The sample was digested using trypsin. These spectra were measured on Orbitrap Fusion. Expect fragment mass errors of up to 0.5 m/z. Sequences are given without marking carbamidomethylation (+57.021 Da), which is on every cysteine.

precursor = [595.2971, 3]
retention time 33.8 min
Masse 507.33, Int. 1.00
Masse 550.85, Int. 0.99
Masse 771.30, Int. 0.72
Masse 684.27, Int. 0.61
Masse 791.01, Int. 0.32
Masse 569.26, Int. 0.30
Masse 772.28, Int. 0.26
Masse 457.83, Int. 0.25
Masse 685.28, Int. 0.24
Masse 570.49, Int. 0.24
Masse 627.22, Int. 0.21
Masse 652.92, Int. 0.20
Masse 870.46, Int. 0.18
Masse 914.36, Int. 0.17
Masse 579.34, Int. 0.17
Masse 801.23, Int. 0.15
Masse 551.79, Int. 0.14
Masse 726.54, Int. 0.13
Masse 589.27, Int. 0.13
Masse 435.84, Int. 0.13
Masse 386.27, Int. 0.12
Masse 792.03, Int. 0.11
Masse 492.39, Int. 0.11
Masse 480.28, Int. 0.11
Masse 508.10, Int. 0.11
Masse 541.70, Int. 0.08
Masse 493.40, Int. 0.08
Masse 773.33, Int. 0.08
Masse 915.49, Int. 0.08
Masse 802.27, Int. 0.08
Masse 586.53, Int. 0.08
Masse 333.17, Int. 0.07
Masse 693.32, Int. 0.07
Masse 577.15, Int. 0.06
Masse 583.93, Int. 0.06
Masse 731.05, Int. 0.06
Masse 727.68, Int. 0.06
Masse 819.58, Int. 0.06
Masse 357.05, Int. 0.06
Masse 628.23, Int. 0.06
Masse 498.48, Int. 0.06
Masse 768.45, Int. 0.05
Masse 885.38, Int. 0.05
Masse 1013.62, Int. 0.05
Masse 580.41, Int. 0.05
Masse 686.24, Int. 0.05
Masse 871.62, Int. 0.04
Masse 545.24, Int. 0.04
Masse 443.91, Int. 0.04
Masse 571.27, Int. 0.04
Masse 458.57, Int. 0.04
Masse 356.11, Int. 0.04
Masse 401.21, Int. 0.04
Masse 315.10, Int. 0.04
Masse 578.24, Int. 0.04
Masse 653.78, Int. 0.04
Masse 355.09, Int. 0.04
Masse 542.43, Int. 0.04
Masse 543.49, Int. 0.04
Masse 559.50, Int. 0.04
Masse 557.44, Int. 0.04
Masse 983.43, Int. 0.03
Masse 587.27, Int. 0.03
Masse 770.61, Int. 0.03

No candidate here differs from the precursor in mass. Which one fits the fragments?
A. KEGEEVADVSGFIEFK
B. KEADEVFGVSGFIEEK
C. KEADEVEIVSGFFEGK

Candidate C. A count of matched b and y ions gives 4 for A, 3 for B and 23 for C.

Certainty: very strong
Fragment assignments: 315.10 y3-H2O; 333.17 y3; 386.27 y7 2+; 435.84 y8 2+; 457.83 b8 2+; 480.28 y4; 492.39 y9 2+; 507.33 b9 2+; 541.70 b10-H2O 2+; 545.24 a5; 550.85 b10 2+; 579.34 b11 2+; 589.27 p-H2O 3+; 627.22 y5; 628.23 y5 isotope; 652.92 b12 2+; 684.27 y6; 685.28 y6 isotope; 726.54 b13 2+; 771.30 y7; 772.28 y7 isotope; 791.01 b14 2+; 801.23 b7; 802.27 b7 isotope; 870.46 y8; 871.62 y8 isotope; 914.36 b8; 915.49 b8 isotope; 983.43 y9